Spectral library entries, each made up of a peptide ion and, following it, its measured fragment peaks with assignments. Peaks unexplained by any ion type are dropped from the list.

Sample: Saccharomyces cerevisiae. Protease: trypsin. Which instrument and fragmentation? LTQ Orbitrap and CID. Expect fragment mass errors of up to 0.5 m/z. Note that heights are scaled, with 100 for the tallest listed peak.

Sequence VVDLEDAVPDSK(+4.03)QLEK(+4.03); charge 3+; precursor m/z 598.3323
<pre>
199.0(2) "b2",
421.4(8) "b8^2+",
619.2(3) "y11^2+",
683.9(8) "y12^2+",
797.9(100) "y14^2+",
847.5(6) "y15^2+"
</pre>
How sure: confident

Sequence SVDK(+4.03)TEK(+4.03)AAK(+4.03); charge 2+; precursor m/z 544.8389
<pre>
222.3(3) "y2",
416.3(4) "b4-18",
518.2(3) "b5-17",
535.2(30) "b5",
536.1(100) "precursor-18^2+",
655.5(7) "y6",
769.6(3) "y7-18",
796.3(2) "b7",
867.5(6) "b8",
868.6(3) "b8 isotope",
902.5(5) "y8",
938.5(10) "b9",
939.5(4) "b9 isotope"
</pre>
How sure: confident

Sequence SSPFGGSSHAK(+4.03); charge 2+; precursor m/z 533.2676
<pre>
437.3(4) "y9-18^2+",
446.2(100) "y4",
524.4(13) "precursor-18^2+",
647.4(8) "y7",
794.5(3) "y8",
844.4(1) "b9",
891.6(4) "y9",
915.4(1) "b10"
</pre>
How sure: confident